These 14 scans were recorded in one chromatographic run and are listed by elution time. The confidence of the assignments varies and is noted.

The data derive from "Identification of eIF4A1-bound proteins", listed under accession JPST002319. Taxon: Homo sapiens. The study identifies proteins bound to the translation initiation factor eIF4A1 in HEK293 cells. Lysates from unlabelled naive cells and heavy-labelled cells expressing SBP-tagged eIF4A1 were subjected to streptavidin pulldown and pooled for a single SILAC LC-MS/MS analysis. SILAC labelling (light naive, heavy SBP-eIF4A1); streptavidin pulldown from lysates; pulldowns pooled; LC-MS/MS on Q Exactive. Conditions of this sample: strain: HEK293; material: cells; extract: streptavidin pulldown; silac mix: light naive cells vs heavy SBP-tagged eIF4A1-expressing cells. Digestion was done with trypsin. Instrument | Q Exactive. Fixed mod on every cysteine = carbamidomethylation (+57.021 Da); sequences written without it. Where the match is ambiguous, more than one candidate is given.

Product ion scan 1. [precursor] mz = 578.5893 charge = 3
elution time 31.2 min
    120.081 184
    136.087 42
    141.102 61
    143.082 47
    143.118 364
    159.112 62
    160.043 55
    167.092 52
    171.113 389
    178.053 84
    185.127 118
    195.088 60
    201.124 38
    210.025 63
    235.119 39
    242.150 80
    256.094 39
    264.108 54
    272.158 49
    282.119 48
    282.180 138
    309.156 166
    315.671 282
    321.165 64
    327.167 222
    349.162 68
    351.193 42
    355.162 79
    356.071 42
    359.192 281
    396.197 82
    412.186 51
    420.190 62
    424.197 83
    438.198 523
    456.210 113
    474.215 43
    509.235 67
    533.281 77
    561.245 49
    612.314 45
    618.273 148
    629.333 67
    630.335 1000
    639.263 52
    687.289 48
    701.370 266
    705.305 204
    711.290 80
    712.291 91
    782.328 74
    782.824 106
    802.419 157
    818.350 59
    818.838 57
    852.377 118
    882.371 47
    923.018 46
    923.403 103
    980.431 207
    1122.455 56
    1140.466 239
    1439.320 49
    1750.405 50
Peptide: VAAASGHCGAFSGSDSSR[+10.0083]
Assignment confidence: confident, 99%
Assignments: 120.081 -> imm. F, 143.118 -> a2, 171.113 -> b2, 185.127 -> y1, 242.150 -> b3, 264.108 -> int SGH-H2O, 272.158 -> y2, 282.119 -> int SGH, 359.192 -> y3, 456.210 -> y4-H2O, 474.215 -> y4, 561.245 -> y5, 618.273 -> y6, 639.263 -> y12^2+, 687.289 -> y7-H2O, 705.305 -> y7, 711.290 -> y14^2+, 782.328 -> y16^2+, 782.824 -> y16^2+ iso1, 852.377 -> y8, 923.403 -> y9, 980.431 -> y10, 1122.455 -> y11-H2O, 1140.466 -> y11

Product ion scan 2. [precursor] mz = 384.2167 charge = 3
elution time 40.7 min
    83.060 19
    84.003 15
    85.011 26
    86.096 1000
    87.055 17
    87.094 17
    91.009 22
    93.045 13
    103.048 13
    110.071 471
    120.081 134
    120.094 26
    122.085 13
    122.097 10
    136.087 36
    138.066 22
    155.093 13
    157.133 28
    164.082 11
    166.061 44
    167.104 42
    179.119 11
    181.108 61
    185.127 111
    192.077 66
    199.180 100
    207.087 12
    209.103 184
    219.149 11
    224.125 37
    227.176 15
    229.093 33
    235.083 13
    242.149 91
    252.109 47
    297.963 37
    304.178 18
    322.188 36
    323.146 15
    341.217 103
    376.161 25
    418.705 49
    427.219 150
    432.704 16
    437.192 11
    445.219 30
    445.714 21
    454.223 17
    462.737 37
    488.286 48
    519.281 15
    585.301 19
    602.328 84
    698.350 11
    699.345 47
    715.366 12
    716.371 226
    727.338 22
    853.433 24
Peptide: ILAHNNFVGR[+10.0083]
Assignment confidence: confident, 99%
Assignments: 86.096 -> imm. L/I, 87.055 -> imm. N, 110.071 -> imm. H, 120.081 -> imm. F, 181.108 -> int AH-CO, 185.127 -> y1, 199.180 -> a2, 209.103 -> int AH, 227.176 -> b2, 229.093 -> int NN, 242.149 -> y2, 252.109 -> int HN, 322.188 -> int LAH, 323.146 -> int AHN, 341.217 -> y3, 376.161 -> int NNF, 418.705 -> y7-NH3^2+, 427.219 -> y7^2+, 437.192 -> int AHNN, 454.223 -> y8-NH3^2+, 462.737 -> y8^2+, 488.286 -> y4, 519.281 -> y9^2+, 585.301 -> y5-NH3, 602.328 -> y5, 699.345 -> y6-NH3, 716.371 -> y6, 853.433 -> y7

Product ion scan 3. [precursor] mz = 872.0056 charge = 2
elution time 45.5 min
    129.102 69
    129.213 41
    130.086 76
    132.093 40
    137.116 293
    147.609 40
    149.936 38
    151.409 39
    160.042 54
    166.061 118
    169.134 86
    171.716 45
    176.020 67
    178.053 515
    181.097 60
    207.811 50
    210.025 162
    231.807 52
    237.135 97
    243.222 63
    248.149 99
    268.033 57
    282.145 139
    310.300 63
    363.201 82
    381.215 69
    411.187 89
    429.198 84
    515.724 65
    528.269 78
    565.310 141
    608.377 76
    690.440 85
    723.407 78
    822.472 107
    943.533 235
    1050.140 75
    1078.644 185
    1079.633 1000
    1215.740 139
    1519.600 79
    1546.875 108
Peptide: VPTTEK[+8.0142]PTVTVNFR[+10.0083]K[+8.0142]
Assignment confidence: fairly confident, 85%
Assignments: 137.116 -> y1-H2O, 169.134 -> a2, 381.215 -> b7^2+, 429.198 -> int PTTE, 528.269 -> b5, 565.310 -> y4-NH3, 608.377 -> y10^2+, 723.407 -> y12^2+, 822.472 -> y14^2+, 943.533 -> b9-H2O, 1079.633 -> y9, 1215.740 -> y10, 1546.875 -> y13

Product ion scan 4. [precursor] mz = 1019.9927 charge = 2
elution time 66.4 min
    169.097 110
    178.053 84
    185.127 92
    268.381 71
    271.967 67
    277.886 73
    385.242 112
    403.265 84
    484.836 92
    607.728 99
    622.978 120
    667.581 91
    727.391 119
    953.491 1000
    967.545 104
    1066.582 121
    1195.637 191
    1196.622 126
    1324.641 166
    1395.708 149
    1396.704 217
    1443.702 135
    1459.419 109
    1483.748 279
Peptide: VGDGDLSAEEIPENEVSLR[+10.0083]
Assignment confidence: fairly confident, 90%
Assignments: 185.127 -> y1, 385.242 -> y3, 727.391 -> y6, 953.491 -> y8, 1066.582 -> y9, 1195.637 -> y10, 1324.641 -> y11, 1395.708 -> y12, 1396.704 -> y12 iso1

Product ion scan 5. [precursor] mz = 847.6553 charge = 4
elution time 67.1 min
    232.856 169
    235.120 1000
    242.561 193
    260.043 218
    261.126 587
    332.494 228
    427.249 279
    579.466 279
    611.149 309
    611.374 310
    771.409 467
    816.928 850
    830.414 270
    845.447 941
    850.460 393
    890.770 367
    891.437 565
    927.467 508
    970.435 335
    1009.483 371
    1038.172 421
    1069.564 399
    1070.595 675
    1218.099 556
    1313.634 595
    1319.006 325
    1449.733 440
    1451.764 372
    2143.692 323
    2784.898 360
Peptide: IM[+15.9949]QNTDPHSQEYVEHLK[+8.0142]DEAQVCAIIER[+10.0083]
Assignment confidence: fairly confident, 90%
Assignments: 261.126 -> b2, 427.249 -> y3, 611.374 -> y5, 771.409 -> y6, 1069.564 -> y9, 1218.099 -> y20^2+, 1313.634 -> y11, 1449.733 -> y12

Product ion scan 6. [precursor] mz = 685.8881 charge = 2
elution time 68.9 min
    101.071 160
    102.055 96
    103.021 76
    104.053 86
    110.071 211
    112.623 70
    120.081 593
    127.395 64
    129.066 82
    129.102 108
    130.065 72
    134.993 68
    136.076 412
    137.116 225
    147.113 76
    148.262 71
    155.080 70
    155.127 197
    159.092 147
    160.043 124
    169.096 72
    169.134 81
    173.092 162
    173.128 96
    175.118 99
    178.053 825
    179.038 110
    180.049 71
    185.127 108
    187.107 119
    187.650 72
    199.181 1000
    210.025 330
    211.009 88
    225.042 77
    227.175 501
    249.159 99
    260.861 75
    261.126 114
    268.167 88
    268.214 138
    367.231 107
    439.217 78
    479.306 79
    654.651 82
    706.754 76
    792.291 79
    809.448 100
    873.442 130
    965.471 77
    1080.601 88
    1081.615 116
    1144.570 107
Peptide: IIATVLM[+15.9949]TEDIK[+8.0142]
Assignment confidence: tentative, 55%
Assignments: 102.055 -> imm. E, 104.053 -> imm. M, 137.116 -> y1-H2O, 155.127 -> y1, 199.181 -> a2, 227.175 -> b2, 268.214 -> y2, 809.448 -> y7-CH4SO, 873.442 -> y7, 1080.601 -> y10-CH4SO

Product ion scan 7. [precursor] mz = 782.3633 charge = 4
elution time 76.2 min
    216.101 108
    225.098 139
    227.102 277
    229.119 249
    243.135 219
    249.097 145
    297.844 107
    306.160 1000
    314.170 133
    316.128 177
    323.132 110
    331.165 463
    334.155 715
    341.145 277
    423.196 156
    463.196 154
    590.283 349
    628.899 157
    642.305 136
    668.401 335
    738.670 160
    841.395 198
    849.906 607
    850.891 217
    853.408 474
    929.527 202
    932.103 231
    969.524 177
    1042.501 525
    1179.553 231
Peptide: FWEVISDEHGIDPTGTYHGDSDLQLER[+10.0083]
Assignment confidence: fairly confident, 90%
Assignments: 229.119 -> int EV, 243.135 -> int LE, 306.160 -> a2, 314.170 -> y2, 316.128 -> int WE, 334.155 -> b2, 423.196 -> int HGID, 463.196 -> b3, 590.283 -> y10^2+, 668.401 -> y5, 841.395 -> y15-NH3^2+, 849.906 -> y15^2+, 1042.501 -> y9, 1179.553 -> y10

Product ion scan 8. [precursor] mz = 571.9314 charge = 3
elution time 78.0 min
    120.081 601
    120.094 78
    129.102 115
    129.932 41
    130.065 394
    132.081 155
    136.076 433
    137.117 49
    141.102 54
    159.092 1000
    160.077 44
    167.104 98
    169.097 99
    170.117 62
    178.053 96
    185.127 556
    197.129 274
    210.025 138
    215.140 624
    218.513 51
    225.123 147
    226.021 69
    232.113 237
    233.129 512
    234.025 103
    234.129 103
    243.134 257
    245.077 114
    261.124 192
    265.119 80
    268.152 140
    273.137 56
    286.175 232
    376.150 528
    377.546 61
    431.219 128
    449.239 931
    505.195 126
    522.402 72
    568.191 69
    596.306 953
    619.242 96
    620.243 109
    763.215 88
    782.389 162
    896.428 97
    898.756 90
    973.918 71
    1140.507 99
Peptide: ELAPYDENWFYTR[+10.0083]
Assignment confidence: confident, 99%
Assignments: 120.081 -> imm. F, 136.076 -> imm. Y, 141.102 -> int AP-CO, 159.092 -> imm. W, 169.097 -> int AP, 185.127 -> y1, 215.140 -> a2, 225.123 -> y3^2+, 233.129 -> int PY-CO, 243.134 -> b2, 245.077 -> int DE, 261.124 -> int PY, 265.119 -> int YT, 286.175 -> y2, 376.150 -> int PYD, 449.239 -> y3, 505.195 -> int PYDE, 596.306 -> y4, 782.389 -> y5, 896.428 -> y6, 1140.507 -> y8

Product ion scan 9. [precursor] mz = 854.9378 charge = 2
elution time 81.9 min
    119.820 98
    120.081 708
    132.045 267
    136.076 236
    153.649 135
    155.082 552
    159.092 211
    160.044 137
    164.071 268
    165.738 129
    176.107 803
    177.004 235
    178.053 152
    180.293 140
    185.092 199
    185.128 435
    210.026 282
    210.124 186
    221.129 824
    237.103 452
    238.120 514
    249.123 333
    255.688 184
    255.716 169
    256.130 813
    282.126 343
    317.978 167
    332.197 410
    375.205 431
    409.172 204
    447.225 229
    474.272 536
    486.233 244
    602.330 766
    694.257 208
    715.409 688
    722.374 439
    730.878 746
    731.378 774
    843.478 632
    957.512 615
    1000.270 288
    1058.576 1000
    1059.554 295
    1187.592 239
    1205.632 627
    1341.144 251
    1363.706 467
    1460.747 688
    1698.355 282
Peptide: FTPGTFTNQIQAAFR[+10.0083]
Assignment confidence: confident, 99%
Assignments: 120.081 -> imm. F, 155.082 -> int PG, 185.128 -> y1, 221.129 -> a2, 238.120 -> int TPG-H2O, 249.123 -> b2, 256.130 -> int TPG, 332.197 -> y2, 474.272 -> y4, 486.233 -> b5-H2O, 602.330 -> y5, 715.409 -> y6, 722.374 -> y13-NH3^2+, 730.878 -> y13^2+, 731.378 -> y13^2+ iso1, 843.478 -> y7, 957.512 -> y8, 1058.576 -> y9, 1205.632 -> y10, 1363.706 -> y12, 1460.747 -> y13

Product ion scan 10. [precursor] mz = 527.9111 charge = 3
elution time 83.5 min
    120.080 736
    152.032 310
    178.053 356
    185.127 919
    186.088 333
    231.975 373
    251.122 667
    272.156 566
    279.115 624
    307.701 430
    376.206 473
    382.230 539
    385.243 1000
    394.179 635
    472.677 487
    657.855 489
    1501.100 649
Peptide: MFVLDEADEM[+15.9949]LSR[+10.0083]
Assignment confidence: tentative, 45%
Other candidates: M[+15.9949]FVLDEADEMLSR[+10.0083] [doubtful, 5%]
Assignments under the best match: 120.080 -> imm. F, 185.127 -> y1, 251.122 -> a2, 272.156 -> y2, 279.115 -> b2, 385.243 -> y3

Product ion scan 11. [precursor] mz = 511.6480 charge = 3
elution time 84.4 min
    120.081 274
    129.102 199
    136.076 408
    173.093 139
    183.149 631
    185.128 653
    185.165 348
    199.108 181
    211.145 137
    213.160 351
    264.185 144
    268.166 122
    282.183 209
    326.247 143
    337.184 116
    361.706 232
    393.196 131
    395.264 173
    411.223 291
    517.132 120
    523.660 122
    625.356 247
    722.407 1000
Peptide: VLLATLSIPITPER[+10.0083]
Assignment confidence: fairly confident, 90%
Assignments: 173.093 -> int AT, 183.149 -> int IP-CO, 185.128 -> y1, 185.165 -> a2, 199.108 -> int TP, 211.145 -> int IP, 213.160 -> b2, 326.247 -> b3, 361.706 -> y6^2+, 411.223 -> y3, 625.356 -> y5, 722.407 -> y6

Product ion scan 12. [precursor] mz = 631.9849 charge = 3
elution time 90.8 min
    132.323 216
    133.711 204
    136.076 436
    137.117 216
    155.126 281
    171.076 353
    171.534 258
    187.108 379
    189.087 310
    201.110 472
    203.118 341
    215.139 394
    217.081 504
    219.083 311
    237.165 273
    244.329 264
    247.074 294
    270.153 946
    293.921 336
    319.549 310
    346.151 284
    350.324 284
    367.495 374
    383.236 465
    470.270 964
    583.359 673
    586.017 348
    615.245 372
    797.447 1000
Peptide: TDITYPAGFMDVISIDK[+8.0142]
Assignment confidence: fairly confident, 90%
Assignments: 136.076 -> imm. Y, 137.117 -> y1-H2O, 155.126 -> y1, 189.087 -> a2, 215.139 -> int IT, 217.081 -> b2, 247.074 -> int MD, 270.153 -> y2, 383.236 -> y3, 470.270 -> y4, 583.359 -> y5, 797.447 -> y7

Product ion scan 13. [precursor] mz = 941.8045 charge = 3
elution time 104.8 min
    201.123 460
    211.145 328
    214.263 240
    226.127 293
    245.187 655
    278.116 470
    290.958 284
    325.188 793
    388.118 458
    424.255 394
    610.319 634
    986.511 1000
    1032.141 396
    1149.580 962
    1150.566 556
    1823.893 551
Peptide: TLR[+10.0083]DIETFYNTSIEEM[+15.9949]PLNVADLI
Assignment confidence: tentative, 60%
Assignments: 245.187 -> y2, 325.188 -> int PLN, 424.255 -> int PLNV, 610.319 -> int PLNVAD, 986.511 -> b8, 1149.580 -> b9

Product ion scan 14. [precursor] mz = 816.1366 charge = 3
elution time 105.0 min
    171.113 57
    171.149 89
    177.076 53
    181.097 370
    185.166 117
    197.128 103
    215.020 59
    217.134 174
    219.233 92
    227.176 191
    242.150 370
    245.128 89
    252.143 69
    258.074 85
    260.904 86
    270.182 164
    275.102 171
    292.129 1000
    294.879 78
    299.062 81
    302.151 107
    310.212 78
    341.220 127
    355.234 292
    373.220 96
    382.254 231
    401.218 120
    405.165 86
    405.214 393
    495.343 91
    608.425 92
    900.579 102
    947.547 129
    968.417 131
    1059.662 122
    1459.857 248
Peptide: YQLLQLVEPFGVISNHLILNK[+8.0142]
Assignment confidence: fairly confident, 90%
Assignments: 252.143 -> y2-NH3, 270.182 -> int GVI, 275.102 -> b2-NH3, 292.129 -> b2, 302.151 -> int PFG, 341.220 -> int QLV, 355.234 -> int QLL, 382.254 -> y3, 401.218 -> int PFGV, 405.214 -> b3, 495.343 -> y4, 608.425 -> y5, 1459.857 -> y13